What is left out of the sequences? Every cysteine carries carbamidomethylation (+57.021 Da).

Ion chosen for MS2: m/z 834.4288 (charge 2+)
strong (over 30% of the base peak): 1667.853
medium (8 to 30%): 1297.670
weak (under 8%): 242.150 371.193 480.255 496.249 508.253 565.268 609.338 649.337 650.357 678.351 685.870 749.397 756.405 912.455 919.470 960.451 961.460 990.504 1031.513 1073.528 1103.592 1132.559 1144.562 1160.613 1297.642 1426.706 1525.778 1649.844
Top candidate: AAVEHGLAYFLSAYR
Confidence: 99%
Formula: C78H114N20O21; Intensity explained: 85%; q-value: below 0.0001; Organism: Caulobacter vibrioides; Residues the ladder does not order: S12-R15
Interpreted peaks:
- 1667.853: p
- 1297.670: y11
- 1160.613: y10
- 508.253: b5
- 990.504: y8
- 649.337: y11^2+
- 919.470: y7
- 749.397: b8
- 1426.706: y12
- 678.351: b7
- 565.268: b6
- 1525.778: y13
- 480.255: a5
- 496.249: y4
- 609.338: y5
- 756.405: y6
- 371.193: b4
- 912.455: b9
- 1103.592: y9
- 242.150: b3
Looks chimeric with: MTQDKADAVLALITPTTDYAHVK (3+, m/z 834.77): b9 960.451, y9 1031.513, b10 1073.528, y10 1132.559, b11 1144.562

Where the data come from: Species sampled: Caulobacter vibrioides NA1000. The proteins had been digested by trypsin. Instrument used: timsTOF Pro.